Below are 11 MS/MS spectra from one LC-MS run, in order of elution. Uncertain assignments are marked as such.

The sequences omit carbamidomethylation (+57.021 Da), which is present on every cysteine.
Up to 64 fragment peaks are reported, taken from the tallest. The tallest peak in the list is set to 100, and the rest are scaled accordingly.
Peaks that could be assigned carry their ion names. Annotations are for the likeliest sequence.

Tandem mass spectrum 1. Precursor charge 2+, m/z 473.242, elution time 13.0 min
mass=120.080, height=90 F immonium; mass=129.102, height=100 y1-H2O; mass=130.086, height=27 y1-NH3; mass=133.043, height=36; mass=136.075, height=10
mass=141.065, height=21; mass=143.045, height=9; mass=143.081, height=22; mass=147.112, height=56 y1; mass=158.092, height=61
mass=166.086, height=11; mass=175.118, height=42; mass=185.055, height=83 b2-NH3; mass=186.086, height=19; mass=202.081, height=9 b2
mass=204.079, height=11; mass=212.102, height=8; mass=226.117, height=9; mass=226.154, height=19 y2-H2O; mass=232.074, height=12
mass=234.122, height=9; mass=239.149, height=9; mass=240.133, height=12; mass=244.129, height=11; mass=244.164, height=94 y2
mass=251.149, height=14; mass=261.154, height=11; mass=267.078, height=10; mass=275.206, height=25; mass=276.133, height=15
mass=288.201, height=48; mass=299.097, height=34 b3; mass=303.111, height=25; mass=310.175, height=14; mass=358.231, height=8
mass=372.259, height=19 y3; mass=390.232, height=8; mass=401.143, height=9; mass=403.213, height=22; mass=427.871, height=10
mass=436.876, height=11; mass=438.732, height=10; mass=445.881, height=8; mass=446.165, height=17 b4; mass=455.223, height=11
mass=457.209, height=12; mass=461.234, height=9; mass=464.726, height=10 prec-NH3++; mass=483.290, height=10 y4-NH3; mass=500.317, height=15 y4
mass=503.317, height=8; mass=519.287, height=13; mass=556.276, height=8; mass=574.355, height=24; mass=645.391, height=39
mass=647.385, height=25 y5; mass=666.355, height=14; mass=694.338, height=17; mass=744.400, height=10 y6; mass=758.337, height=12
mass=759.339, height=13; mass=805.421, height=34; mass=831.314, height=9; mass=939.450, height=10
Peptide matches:
1. SNN(-17.03)FQKPK - uncertain, 50%
2. SN(-17.03)NFQKPK - outside chance, 20%
3. something unlisted - outside chance, 30%
These differ only in where the modification sits.

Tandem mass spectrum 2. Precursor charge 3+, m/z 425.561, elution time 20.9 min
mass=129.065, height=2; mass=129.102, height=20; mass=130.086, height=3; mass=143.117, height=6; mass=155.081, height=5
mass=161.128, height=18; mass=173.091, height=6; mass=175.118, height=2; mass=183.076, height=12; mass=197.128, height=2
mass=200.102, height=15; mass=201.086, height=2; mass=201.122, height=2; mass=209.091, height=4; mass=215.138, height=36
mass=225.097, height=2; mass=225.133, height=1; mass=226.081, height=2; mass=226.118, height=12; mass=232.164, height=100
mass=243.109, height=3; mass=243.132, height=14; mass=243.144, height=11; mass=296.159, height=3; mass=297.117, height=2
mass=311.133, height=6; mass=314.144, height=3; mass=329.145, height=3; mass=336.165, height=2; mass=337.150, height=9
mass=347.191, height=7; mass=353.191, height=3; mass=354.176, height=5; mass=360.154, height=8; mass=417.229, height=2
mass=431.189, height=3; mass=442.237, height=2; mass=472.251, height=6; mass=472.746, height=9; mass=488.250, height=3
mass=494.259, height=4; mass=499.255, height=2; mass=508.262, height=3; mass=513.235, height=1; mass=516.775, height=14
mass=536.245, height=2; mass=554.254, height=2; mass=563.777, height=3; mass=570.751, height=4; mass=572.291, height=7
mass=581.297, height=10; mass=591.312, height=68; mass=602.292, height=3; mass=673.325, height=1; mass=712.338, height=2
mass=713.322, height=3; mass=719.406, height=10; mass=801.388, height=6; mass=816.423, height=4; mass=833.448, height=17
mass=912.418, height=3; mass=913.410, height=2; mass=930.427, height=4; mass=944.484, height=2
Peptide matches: no confident match

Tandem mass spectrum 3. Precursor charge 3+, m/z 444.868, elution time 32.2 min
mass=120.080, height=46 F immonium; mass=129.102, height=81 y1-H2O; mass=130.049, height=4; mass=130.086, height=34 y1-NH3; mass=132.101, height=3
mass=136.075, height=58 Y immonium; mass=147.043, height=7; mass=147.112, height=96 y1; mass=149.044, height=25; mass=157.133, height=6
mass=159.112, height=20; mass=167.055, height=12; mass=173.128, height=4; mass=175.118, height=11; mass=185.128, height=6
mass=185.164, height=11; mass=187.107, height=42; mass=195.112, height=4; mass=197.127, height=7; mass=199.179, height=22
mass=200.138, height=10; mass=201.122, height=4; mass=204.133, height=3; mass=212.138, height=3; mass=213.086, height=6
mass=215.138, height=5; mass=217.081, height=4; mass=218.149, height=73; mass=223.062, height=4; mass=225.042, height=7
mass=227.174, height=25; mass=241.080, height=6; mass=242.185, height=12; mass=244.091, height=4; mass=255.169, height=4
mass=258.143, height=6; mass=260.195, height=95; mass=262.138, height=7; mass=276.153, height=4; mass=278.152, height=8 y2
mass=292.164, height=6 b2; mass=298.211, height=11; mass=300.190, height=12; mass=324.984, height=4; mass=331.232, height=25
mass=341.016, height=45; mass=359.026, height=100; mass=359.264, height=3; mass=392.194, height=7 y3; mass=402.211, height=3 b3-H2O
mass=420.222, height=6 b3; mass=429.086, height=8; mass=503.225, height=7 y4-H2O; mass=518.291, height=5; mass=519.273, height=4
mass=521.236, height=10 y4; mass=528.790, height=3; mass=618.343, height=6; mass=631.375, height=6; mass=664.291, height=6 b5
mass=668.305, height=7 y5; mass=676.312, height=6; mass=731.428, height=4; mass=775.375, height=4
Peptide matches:
1. KYQEDFENMK selected as M+1 - secure, 99%

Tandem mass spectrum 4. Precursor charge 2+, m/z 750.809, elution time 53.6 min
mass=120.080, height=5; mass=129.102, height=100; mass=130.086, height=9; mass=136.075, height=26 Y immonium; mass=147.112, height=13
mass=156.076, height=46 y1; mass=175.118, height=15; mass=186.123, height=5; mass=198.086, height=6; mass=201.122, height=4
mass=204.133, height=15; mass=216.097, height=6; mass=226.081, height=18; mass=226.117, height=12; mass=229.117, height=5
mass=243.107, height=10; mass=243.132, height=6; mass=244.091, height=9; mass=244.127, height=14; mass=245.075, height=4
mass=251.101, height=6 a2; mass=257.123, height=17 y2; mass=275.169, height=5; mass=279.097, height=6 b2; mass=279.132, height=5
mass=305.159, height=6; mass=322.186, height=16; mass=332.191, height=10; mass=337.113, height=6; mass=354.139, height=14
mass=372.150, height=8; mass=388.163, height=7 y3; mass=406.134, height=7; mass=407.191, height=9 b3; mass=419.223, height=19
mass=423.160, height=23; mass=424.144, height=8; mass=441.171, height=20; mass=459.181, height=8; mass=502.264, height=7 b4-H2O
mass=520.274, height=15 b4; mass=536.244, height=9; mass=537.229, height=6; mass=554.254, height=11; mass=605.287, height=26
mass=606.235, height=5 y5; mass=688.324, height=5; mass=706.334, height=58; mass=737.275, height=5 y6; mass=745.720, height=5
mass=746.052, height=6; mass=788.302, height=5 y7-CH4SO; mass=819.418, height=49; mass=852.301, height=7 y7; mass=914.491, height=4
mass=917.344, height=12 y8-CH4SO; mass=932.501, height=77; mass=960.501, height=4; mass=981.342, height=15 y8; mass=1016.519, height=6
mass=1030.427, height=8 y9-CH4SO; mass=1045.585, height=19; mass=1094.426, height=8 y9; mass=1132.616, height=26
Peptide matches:
1. YDKIEDMAM(+15.99)MTH - probable, 90%
2. YDKIEDM(+15.99)AMMTH - outside chance, 5%
These differ only in where the modification sits.

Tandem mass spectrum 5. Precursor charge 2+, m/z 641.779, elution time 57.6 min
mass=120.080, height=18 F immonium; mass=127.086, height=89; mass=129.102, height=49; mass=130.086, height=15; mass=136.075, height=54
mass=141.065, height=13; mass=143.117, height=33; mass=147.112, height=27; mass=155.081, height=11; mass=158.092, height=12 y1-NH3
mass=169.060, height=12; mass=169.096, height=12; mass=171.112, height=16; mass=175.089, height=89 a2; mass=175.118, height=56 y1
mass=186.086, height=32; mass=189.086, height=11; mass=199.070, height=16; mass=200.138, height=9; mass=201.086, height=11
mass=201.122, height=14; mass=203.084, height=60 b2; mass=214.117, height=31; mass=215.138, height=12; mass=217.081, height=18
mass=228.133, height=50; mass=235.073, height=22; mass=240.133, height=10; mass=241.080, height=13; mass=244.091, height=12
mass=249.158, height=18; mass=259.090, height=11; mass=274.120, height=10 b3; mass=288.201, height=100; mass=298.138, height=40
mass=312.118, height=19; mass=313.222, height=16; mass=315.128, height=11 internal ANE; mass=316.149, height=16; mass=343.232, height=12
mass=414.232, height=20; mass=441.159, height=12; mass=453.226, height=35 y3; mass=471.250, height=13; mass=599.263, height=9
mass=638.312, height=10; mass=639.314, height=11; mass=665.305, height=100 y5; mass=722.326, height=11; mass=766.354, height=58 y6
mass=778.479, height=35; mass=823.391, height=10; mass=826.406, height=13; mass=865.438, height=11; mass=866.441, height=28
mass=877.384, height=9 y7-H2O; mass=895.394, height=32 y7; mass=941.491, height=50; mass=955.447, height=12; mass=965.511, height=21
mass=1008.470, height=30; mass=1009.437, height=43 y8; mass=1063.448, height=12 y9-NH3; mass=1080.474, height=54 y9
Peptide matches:
1. AMANETPDFMR - secure, 99%

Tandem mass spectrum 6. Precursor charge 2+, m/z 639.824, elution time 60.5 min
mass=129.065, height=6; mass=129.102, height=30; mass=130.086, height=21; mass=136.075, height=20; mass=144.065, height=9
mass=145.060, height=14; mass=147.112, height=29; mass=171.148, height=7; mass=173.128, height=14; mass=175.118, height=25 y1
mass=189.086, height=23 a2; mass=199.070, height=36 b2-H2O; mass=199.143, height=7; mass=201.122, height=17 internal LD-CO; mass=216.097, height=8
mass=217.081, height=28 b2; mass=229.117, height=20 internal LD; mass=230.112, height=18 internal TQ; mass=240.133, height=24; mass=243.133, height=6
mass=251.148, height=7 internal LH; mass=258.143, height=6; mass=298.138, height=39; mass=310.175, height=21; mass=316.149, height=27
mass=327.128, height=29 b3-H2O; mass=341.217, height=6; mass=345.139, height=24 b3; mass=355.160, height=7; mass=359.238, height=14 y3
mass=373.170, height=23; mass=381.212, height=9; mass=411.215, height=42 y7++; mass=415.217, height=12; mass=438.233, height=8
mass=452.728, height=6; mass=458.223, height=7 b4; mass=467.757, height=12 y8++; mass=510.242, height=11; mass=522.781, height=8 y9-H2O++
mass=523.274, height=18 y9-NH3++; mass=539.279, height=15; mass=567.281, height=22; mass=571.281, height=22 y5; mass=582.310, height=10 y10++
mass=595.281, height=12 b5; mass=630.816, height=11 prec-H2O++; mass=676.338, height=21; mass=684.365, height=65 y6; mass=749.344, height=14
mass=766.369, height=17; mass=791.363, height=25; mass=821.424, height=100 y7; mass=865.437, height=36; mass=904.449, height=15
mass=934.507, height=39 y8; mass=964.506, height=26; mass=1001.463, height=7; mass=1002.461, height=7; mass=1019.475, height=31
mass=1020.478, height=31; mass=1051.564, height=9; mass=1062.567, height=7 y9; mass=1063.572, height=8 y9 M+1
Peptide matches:
1. DTQLHLDD(-18.01)ALR - uncertain, 45%
2. DTQLHLD(-18.01)DALR - uncertain, 40%
These differ only in where the modification sits.

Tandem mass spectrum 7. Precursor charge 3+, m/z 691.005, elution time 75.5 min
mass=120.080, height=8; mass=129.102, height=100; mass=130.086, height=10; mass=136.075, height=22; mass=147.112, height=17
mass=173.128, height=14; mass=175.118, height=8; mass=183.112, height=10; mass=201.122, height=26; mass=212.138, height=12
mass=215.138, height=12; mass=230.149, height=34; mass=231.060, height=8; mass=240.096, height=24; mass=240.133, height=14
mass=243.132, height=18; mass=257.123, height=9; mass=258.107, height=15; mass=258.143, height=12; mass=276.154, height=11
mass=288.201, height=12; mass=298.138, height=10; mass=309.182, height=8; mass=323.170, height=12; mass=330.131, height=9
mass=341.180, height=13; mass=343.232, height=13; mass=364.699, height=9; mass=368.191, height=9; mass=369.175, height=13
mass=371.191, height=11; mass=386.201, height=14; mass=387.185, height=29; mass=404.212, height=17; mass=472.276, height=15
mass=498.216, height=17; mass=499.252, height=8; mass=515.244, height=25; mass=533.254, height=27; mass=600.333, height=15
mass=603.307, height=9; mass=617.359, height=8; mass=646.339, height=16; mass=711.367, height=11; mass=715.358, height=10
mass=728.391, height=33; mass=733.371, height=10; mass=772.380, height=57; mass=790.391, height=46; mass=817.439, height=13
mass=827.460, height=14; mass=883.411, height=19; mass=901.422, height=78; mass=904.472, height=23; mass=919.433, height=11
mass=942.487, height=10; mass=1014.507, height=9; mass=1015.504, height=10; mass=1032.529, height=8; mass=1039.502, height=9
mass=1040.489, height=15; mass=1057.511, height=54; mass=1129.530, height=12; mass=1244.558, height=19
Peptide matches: no peptide assigned

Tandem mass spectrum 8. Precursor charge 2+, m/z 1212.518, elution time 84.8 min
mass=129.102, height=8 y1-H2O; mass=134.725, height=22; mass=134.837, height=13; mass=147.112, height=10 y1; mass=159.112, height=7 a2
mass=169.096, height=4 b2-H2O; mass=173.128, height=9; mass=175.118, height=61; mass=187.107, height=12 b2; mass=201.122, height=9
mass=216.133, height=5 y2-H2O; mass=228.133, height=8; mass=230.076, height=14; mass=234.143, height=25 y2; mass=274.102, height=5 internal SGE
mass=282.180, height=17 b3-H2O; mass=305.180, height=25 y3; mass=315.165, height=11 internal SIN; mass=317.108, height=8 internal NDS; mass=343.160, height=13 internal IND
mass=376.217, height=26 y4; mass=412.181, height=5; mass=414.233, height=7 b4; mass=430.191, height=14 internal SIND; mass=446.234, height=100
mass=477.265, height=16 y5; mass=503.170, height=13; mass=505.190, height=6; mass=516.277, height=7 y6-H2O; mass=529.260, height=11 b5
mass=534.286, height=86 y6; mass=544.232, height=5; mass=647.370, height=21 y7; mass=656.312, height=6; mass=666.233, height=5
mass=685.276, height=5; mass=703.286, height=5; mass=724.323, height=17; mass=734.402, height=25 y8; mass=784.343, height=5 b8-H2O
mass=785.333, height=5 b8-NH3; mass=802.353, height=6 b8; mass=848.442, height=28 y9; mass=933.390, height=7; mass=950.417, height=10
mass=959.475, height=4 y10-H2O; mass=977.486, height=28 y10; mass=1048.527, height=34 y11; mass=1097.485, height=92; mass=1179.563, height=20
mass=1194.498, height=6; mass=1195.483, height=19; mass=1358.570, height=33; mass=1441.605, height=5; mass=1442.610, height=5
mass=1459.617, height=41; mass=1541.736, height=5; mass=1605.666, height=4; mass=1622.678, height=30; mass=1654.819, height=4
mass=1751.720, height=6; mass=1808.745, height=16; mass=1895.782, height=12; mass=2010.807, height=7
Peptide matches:
1. VSINDSGEYTCM(+15.99)AENSIGTAASK selected as M+3 - probable, 90%

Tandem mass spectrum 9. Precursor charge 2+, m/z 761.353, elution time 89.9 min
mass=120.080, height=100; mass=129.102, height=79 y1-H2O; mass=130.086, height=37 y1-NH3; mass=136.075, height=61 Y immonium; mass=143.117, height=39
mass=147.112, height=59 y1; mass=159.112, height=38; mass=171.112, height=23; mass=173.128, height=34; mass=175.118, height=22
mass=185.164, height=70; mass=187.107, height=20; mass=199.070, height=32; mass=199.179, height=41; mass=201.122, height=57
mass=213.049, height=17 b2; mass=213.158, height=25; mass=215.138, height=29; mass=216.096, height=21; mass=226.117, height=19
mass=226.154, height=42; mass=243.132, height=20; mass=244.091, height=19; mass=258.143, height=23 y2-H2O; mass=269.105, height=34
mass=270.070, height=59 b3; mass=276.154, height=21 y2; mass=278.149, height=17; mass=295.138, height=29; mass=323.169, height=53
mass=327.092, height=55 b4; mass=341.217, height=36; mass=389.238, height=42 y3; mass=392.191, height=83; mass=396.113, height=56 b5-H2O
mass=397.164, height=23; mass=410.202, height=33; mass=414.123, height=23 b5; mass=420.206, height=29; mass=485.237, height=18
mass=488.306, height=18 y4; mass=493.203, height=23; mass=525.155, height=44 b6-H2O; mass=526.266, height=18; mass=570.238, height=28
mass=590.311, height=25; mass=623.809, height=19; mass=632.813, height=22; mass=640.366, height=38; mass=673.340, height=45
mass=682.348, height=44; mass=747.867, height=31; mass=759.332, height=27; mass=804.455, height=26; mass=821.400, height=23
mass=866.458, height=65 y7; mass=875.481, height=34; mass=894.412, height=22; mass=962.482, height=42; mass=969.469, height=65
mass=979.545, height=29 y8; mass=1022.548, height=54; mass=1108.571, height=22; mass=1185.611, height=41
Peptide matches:
1. D(-18.01)DGGSEITNYVLEK - uncertain, 45%
2. DD(-18.01)GGSEITNYVLEK - uncertain, 45%
These differ only in where the modification sits.

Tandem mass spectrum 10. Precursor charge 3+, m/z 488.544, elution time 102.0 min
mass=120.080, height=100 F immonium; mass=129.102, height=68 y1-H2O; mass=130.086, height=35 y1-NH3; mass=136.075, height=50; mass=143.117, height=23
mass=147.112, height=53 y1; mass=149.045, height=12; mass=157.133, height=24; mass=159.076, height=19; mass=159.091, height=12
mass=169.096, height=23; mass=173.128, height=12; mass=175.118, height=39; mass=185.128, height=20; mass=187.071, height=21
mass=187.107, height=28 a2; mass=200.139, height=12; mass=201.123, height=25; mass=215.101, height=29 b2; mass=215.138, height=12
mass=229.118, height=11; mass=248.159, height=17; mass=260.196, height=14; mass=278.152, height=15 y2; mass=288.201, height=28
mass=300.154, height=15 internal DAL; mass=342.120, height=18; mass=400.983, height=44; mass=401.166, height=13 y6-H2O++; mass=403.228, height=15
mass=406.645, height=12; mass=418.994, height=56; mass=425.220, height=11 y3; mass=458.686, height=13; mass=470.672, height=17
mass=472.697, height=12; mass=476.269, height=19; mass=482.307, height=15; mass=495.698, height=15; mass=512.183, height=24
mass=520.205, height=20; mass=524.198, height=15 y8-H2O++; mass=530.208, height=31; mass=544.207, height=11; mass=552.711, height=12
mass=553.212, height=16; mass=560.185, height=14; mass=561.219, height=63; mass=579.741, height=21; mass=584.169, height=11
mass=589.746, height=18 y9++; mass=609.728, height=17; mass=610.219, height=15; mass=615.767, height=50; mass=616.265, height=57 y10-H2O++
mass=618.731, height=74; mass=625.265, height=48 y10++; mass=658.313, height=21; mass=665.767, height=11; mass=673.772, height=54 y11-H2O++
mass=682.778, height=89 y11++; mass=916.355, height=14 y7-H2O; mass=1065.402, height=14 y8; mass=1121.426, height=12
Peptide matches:
1. VDALMDEINFMK with a calcium ion in place of two protons (+37.947 Da); the site is not settled - probable, 90%

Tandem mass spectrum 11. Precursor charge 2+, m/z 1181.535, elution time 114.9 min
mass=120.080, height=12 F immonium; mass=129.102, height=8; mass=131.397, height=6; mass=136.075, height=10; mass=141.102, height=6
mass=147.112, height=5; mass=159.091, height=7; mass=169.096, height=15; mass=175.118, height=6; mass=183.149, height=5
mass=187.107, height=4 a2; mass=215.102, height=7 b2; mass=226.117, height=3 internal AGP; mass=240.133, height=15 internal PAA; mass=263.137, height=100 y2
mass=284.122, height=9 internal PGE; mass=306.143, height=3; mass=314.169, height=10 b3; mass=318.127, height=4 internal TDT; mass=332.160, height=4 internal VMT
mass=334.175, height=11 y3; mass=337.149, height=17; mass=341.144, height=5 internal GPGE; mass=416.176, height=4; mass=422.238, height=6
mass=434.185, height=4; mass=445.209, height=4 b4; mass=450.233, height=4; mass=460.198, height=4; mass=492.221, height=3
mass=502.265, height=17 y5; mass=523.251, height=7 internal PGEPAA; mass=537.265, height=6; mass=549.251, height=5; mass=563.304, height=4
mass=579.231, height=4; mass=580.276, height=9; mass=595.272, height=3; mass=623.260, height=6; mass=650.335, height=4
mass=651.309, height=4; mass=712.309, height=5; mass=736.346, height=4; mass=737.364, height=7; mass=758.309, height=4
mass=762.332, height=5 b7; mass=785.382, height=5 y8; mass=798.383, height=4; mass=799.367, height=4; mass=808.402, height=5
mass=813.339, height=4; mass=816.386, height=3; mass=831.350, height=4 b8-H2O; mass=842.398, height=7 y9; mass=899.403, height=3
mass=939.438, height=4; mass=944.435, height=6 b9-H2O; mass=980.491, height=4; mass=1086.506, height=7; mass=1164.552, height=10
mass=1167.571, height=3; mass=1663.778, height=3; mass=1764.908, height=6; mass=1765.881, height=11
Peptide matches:
1. DVVMTDTSITEEQAGPGEPAAPF - probable, 90%

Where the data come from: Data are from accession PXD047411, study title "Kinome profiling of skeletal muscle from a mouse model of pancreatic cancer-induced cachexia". Organism: Mus musculus. The study examines how pancreatic cancer-induced cachexia changes the active kinome of skeletal muscle. Mice received orthotopic pancreatic cancer cells or a sham surgery. Quadriceps muscle was collected when tumour-bearing mice showed cachexia and was profiled by kinase inhibitor bead enrichment and LC-MS/MS. Recorded for this sample: strain: C57BL/6J; material: quadriceps muscle; extract: multiplexed kinase inhibitor bead enrichment. The peptides result from digestion with trypsin. Setup: Q Exactive HF, HCD.